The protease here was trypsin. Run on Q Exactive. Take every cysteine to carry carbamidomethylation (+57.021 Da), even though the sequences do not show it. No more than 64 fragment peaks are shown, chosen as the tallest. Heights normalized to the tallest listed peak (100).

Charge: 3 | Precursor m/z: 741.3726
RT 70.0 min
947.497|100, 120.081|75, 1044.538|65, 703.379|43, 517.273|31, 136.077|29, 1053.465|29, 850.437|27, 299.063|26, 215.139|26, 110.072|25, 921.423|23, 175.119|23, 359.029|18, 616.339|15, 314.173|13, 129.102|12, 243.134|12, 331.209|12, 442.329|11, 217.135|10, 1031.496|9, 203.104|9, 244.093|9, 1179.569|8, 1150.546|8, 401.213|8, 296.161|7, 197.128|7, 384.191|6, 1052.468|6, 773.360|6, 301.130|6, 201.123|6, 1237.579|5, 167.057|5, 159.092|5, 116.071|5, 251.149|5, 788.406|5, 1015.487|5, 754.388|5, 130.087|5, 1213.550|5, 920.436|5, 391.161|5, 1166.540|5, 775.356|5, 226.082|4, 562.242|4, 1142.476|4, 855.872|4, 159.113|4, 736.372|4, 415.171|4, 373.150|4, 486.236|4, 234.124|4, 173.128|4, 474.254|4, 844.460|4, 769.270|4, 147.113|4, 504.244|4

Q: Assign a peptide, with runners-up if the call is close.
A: ENFILHYNFPPFSVGEVGR
Est. probability: 99%

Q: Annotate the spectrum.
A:
| m/z | ion |
|---|---|
| 110.072 | imm. H |
| 120.081 | imm. F |
| 136.077 | imm. Y |
| 175.119 | y1 |
| 226.082 | b2-H2O |
| 244.093 | b2 |
| 251.149 | int. LH |
| 301.130 | int. HY |
| 331.209 | y3 |
| 373.150 | b3-H2O |
| 391.161 | b3 |
| 415.171 | int. HYN |
| 474.254 | y9²⁺ |
| 486.236 | b4-H2O |
| 504.244 | b4 |
| 517.273 | y5 |
| 562.242 | int. HYNF |
| 616.339 | y6 |
| 703.379 | y7 |
| 736.372 | b6-H2O |
| 754.388 | b6 |
| 850.437 | y8 |
| 947.497 | y9 |
| 1015.487 | b18-H2O²⁺ |
| 1031.496 | b8 |
| 1044.538 | y10 |

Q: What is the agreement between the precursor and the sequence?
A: Calculation gives m/z 741.3725, hence an error of +0.1 ppm.

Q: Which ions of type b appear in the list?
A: b2, b3, b4, b6 and b8.

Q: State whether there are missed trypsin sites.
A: Count: 0.